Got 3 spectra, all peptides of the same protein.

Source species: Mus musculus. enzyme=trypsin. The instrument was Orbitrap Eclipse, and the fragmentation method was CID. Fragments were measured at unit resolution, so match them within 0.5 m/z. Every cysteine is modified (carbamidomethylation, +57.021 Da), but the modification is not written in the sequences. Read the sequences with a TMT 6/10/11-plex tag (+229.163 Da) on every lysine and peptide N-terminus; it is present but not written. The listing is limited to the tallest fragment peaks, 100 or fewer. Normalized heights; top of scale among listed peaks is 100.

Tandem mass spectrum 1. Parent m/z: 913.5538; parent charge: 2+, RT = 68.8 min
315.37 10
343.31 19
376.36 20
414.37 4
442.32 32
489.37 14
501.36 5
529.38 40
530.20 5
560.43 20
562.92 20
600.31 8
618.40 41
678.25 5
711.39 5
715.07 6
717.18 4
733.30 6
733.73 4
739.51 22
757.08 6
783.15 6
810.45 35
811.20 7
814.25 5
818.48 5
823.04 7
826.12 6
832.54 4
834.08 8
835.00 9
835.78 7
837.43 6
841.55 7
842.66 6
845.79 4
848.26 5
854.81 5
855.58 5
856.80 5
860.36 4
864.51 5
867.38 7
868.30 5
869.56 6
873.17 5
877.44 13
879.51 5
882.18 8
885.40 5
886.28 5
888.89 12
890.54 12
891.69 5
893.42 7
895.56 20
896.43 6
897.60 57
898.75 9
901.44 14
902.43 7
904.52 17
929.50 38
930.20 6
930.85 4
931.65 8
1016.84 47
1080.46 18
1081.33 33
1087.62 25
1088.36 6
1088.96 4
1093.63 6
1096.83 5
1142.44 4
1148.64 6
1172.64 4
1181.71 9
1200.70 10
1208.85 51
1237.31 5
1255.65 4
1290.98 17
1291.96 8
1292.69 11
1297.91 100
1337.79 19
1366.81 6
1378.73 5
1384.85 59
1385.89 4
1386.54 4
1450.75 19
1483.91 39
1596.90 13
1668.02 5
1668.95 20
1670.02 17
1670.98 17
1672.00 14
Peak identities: 376.36 [y1]; 489.37 [y2]; 618.40 [y3]; 832.54 [y5]; 929.50 [y6]; 1016.84 [y7]; 1087.62 [y8]; 1200.70 [y9]; 1297.91 [y10]; 1384.85 [y11]; 1483.91 [y12]; 343.31 [b1]; 442.32 [b2]; 529.38 [b3]; 739.51 [b5]; 810.45 [b6]; 897.60 [b7]; 1093.63 [b9]; 1208.85 [b10]; 1337.79 [b11]; 1450.75 [b12]; 1366.81 [y11-18]; 879.51 [b7-18]; 315.37 [a1]; 414.37 [a2]; 501.36 [a3]; 869.56 [a7]; 904.52 [precursor-18(2+)]; 530.20 [b3 iso1]; 898.75 [b7 iso1]; 1385.89 [y11 iso1]
Interpretation: LVSPLASPVDEIK (confidence 0.99)

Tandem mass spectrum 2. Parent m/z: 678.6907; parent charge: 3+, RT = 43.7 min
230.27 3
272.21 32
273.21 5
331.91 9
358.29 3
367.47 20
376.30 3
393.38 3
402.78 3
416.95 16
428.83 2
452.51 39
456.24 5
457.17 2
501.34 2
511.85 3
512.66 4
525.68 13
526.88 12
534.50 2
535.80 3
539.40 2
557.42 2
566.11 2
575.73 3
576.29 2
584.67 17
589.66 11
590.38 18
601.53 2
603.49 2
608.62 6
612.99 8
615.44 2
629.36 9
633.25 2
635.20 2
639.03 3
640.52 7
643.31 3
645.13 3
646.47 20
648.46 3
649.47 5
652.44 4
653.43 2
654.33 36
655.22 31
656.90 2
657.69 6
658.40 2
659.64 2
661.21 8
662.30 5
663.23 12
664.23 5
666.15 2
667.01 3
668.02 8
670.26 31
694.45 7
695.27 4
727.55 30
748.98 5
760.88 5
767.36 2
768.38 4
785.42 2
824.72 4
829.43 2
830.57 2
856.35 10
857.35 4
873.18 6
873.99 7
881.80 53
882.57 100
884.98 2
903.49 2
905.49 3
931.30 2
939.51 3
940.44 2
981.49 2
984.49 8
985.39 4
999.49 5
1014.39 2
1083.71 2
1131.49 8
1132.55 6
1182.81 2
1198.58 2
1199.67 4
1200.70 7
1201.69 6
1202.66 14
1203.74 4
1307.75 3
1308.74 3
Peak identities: 272.21 [y2]; 727.55 [y6]; 856.35 [y7]; 984.49 [y8]; 1131.49 [y9]; 1202.66 [y10]; 331.91 [b4(2+)]; 367.47 [b5(2+)]; 416.95 [b6(2+)]; 903.49 [b7]; 452.51 [b7(2+)]; 589.66 [b9(2+)]; 1307.75 [b10]; 654.33 [b10(2+)]; 824.72 [b13(2+)]; 881.80 [b14(2+)]; 525.68 [b3 or b8(2+)]; 857.35 [y7 iso1]; 985.39 [y8 iso1]; 1132.55 [y9 iso1]; 1203.74 [y10 iso1]; 1308.74 [b10 iso1]
Interpretation: VPVHAVAFQEPENDPR (confidence 0.99)

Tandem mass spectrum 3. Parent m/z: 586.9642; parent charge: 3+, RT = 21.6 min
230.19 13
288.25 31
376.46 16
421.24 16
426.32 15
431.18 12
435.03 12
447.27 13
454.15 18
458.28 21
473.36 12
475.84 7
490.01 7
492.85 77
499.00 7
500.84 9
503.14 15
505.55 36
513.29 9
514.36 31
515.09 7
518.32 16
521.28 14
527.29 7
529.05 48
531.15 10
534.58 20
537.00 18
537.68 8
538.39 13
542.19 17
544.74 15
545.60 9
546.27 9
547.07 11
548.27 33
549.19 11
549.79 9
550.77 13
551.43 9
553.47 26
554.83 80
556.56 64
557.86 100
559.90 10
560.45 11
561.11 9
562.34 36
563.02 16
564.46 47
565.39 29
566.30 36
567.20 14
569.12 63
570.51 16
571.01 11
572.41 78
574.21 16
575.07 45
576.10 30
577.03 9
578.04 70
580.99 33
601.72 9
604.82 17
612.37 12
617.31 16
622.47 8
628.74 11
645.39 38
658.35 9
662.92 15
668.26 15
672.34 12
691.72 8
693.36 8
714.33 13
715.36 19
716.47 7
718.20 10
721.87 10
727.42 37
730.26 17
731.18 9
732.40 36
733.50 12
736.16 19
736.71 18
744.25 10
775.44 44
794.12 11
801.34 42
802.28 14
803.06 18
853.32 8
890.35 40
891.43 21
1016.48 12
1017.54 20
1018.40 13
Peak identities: 288.25 [y2]; 518.32 [y4]; 617.31 [y5]; 775.44 [y7]; 890.35 [y8]; 514.36 [y9(2+)]; 557.86 [y10(2+)]; 628.74 [y12(2+)]; 693.36 [y13(2+)]; 645.39 [b5]; 732.40 [b6]; 492.85 [b8(2+)]; 521.28 [b9(2+)]; 580.99 [precursor-18(3+)]; 733.50 [b6 iso1]; 891.43 [y8 iso1]
Interpretation: GSEAASHDGTVTELR (confidence 0.99)

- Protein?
  Protein ELYS (Ahctf1, Q8CJF7).